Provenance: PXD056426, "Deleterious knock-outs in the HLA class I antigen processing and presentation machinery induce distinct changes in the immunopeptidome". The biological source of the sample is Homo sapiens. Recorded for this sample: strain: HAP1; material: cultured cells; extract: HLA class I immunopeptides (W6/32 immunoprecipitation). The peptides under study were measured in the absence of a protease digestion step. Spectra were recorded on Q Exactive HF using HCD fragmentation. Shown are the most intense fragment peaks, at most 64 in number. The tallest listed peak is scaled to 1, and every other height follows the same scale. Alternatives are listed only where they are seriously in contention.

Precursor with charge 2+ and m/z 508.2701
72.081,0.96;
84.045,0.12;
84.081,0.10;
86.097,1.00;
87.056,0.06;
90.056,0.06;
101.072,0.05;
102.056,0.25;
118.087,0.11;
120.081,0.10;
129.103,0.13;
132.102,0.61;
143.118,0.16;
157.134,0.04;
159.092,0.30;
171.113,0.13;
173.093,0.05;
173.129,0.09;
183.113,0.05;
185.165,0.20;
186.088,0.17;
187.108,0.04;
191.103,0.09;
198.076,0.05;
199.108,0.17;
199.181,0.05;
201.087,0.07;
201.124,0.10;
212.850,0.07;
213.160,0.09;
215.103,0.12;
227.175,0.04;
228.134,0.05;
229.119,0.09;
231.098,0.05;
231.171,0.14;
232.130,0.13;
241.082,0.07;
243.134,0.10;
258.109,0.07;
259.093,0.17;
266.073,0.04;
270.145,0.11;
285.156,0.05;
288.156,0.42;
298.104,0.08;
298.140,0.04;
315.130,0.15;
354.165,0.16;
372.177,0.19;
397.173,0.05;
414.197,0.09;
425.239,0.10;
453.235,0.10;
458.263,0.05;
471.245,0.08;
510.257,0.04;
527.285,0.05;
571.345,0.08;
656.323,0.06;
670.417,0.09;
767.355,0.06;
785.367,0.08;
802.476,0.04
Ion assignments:
132.102,y1
231.171,y2
259.093,b2
372.177,b3
471.245,b4
656.323,b6
785.367,b7
213.160,y2-H2O
527.285,y5-H2O
241.082,b2-H2O
354.165,b3-H2O
453.235,b4-H2O
510.257,b5-H2O
767.355,b7-H2O
102.056,a1
231.098,a2
186.088,internal GQ
201.124,internal EV-CO
229.119,internal EV
243.134,internal EL
258.109,internal QE
285.156,internal VGQ
315.130,internal GQE
414.197,internal VGQE
72.081,imm V
84.045,imm E-H2O
86.097,imm L/I
101.072,imm Q
Likeliest peptide: EELVGQEVL
Match confidence: 0.99
Competing matches: none found
Mods: none
Molecular formula: C44H74N10O17
Error: +2.3 ppm
Share of listed intensity explained: 59%
Source protein: Phospholipase A and acyltransferase 3 (PLAAT3, P53816)
Protein positions: 97-105
Observed mass: 1014.526 Da